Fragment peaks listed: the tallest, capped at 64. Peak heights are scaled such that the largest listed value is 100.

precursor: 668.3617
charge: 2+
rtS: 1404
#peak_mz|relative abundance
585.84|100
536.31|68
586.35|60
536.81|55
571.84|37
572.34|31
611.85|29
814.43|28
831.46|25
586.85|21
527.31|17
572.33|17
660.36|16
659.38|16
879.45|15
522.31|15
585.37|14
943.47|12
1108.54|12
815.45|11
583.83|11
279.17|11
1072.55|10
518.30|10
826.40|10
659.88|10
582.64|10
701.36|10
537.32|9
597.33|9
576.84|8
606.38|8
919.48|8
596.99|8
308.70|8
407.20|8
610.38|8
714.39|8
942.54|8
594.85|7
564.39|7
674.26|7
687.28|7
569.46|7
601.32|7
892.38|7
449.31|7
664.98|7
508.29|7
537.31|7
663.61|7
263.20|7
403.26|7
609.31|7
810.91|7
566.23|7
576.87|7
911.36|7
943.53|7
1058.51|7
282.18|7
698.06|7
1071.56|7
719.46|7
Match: KVTQDELKEVF
Certainty: 99%
Modified residues: none; Calculated mass: 1334.7082 Da; Explained intensity: 34%; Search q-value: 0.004; Observed mass: 1334.709 Da
Peak labels: 522.31 [y4+], 536.31 [b9++], 572.34 [b5+], 585.84 [b10++], 659.38 [parent-H2O++], 701.36 [b6+], 814.43 [b7+], 815.45 [b7+ iso1], 879.45 [y7+], 942.54 [b8+], 1071.56 [b9+], 1108.54 [y9+]

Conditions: Organism: Homo sapiens. Retina homogenised, reduced/alkylated, in-solution digestion with trypsin, chymotrypsin or LysC+AspN; Evosep One C18 (30 samples/day), timsTOF Pro 2, positive mode dda-PASEF. Sample details: material: neural retina; clinical group: healthy (no visual impairment). Digestion of the proteins employed chymotrypsin. The instrument was timsTOF Pro 2. Fragments were measured at unit resolution, so match them within 0.5 m/z.